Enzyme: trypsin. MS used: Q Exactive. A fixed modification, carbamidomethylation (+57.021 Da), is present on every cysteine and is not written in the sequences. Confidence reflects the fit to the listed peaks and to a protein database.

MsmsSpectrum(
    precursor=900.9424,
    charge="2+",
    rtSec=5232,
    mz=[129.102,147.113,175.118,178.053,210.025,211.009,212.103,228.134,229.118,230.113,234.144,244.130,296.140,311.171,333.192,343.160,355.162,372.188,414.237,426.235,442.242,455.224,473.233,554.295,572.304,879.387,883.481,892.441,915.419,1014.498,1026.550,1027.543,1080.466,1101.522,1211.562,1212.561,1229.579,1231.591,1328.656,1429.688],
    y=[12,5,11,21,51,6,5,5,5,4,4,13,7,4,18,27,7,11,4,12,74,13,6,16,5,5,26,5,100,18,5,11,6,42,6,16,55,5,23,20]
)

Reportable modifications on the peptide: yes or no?
Modifications to report: none.

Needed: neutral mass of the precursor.
The calculation (m/z − 1.00728) × 2 returns 1799.870 Da.

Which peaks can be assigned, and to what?
915.419: y7+ | 1229.579: y10+ | 1101.522: y9+ | 1328.656: y11+ | 1429.688: y12+ | 1014.498: y8+ | 1212.561: y10-NH3+ | 554.295: b6-H2O+ | 244.130: b3+ | 455.224: b5-H2O+ | 372.188: b4+ | 175.118: y1+ | 355.162: b4-NH3+ | 1211.562: y10-H2O+ | 473.233: b5+ | 212.103: internal-QT-H2O | 892.441: parent-NH3++ | 572.304: b6+ | 228.134: internal-VQ | 230.113: internal-QT | 414.237: internal-VQSV

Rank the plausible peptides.
SGVQTVQSVPTSEYYR
Match probability: 99%

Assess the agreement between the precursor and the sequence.
The calculated m/z is 900.9418, so the error is +0.7 ppm.

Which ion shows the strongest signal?
At m/z 915.419 the ion is y7+, which denotes the last 7 residues (PTSEYYR), charge 1+.